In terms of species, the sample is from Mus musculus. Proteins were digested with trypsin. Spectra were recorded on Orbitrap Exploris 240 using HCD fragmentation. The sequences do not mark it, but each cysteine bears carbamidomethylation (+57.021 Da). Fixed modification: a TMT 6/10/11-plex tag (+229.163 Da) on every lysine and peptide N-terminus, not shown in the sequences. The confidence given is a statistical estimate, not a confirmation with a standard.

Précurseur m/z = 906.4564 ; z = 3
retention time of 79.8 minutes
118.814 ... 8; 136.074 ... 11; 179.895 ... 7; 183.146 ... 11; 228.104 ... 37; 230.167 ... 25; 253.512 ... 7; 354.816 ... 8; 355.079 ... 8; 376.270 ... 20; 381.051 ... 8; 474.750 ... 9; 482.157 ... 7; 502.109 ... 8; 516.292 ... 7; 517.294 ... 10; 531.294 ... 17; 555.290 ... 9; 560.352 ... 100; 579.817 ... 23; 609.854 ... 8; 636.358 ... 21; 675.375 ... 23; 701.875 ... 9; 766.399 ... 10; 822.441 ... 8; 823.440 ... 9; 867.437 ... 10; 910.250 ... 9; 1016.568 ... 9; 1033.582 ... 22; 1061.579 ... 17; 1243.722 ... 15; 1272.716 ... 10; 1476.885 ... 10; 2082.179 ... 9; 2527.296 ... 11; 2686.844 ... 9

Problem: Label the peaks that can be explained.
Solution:
y1 376.270
y3 560.352
y4 675.375
y5 822.441
b6^2 474.750
b7 1061.579
b7^2 531.294
b8^2 579.817
b9^2 636.358
b10^2 701.875
b11^2 766.399
a7 1033.582
imm(Y) 136.074
tag ion 230.167

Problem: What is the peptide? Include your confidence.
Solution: YREVNGLPIMESNYFDPSK
ID confidence: 99%
Other candidates: none found

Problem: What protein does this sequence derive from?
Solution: NADH dehydrogenase [ubiquinone] 1 beta subcomplex subunit 11, mitochondrial (Ndufb11, O09111), residues 126 to 144.